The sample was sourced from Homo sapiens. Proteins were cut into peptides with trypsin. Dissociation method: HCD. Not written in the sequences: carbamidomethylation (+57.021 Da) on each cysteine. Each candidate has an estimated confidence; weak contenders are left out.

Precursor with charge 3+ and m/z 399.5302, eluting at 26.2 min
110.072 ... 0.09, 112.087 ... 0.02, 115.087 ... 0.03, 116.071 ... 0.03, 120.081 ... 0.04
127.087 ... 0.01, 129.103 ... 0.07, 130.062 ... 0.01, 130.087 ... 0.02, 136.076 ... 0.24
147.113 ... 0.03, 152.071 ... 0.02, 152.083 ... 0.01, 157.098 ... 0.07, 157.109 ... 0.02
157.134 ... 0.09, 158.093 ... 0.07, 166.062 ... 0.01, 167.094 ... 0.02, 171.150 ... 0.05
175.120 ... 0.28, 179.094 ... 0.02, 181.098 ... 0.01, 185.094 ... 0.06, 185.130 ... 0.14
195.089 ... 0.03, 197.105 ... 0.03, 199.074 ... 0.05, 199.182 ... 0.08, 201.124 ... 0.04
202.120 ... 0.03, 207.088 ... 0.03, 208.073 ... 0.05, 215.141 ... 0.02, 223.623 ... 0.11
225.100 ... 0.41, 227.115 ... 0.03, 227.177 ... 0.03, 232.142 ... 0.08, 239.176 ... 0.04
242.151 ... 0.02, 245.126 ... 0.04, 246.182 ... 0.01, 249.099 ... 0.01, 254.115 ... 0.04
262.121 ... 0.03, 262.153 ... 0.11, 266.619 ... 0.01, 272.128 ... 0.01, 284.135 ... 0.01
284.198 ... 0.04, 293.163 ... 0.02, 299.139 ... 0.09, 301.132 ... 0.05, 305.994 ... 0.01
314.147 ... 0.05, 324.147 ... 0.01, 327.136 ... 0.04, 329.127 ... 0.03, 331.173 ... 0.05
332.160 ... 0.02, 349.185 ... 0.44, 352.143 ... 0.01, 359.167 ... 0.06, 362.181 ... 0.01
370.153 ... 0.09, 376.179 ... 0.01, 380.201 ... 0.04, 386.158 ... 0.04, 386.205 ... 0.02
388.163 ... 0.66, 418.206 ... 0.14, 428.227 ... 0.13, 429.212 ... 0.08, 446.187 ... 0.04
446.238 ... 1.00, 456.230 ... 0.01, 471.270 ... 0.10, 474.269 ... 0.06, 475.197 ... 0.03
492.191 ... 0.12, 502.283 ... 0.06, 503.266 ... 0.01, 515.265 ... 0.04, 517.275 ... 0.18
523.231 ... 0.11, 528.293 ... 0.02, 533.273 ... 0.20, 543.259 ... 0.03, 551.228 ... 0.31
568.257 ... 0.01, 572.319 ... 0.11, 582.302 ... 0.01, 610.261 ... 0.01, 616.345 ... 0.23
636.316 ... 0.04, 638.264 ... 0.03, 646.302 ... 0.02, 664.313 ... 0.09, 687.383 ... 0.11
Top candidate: SHYYISPSSR (99%)
Elemental formula: C53H77N15O17
Theoretical neutral mass: 1195.5622 Da
Error: +5.5 ppm
Intensity explained: 65%
Cleavages seen: 8 of 9
From protein: Guanine nucleotide exchange factor for Rab-3A (RAB3IL1, Q8TBN0)
Residues: 322-331
Species: Homo sapiens
Observed mass: 1195.569 Da
Order not fixed by the main ion series: S1-H2
Identified fragments: immonium H = 110.072, immonium R-17 = 112.087, immonium Y = 136.076, internal-SP-28 = 157.098, y1-18 = 157.109, y1-17 = 158.093, y1 = 175.120, internal-SP = 185.094, a2 = 197.105, internal-IS = 201.124, b2-18 = 207.088, y4(2+) = 223.623, b2 = 225.100, y2-17 = 245.126, internal-SPS-18 = 254.115, y2 = 262.153, internal-SPS = 272.128, internal-YY-28 = 299.139, internal-HY = 301.132, internal-YY = 327.136, y3-18 = 331.173, y3-17 = 332.160, y3 = 349.185, b3-18 = 370.153, b6(2+) = 376.179, b3 = 388.163, y4-18 = 428.227, y4-17 = 429.212, y4 = 446.238, y5-18 = 515.265, a4 = 523.231, y5 = 533.273, b4 = 551.228, a5 = 636.316, b5-18 = 646.302, b5 = 664.313